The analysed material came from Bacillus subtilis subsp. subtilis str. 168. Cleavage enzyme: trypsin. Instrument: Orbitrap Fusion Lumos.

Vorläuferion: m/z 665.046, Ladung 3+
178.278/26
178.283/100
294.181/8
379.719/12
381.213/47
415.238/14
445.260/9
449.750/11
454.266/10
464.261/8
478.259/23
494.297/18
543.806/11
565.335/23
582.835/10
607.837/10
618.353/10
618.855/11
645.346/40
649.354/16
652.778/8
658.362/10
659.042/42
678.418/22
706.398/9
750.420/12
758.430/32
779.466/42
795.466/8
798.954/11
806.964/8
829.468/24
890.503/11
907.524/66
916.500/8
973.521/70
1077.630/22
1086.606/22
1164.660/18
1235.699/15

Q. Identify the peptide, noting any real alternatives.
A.
- GRFNGIIASGIQTLAISFK, 0.99

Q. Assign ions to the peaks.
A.
294.181 y2+
379.719 b7++
381.213 y3+
415.238 b8++
445.260 y8-H2O++
449.750 b9-H2O++
454.266 y8++
478.259 b10-H2O++
494.297 y4+
543.806 b11++
565.335 y5+
582.835 y11++
607.837 b12++
618.353 y12++
618.855 y12++ M+1
645.346 b6+
649.354 b13-H2O++
658.362 b13++
659.042 p-H2O+++
678.418 y6+
750.420 b15++
758.430 b7+
779.466 y7+
806.964 b16++
829.468 b8+
890.503 y17++
907.524 y8+
916.500 b9+
973.521 b10+
1077.630 y10+
1086.606 b11+
1164.660 y11+
1235.699 y12+

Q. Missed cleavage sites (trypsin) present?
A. The peptide has 1, after R2.

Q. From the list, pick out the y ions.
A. y2, y3, y4, y5, y6, y7, y8, y10, y11, y12 and y17.

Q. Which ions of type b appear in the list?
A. b6, b7, b8, b9, b10, b11, b12, b13, b15 and b16.

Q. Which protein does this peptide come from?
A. Uncharacterized protein YdeM (ydeM, P96670), residues 46 to 64.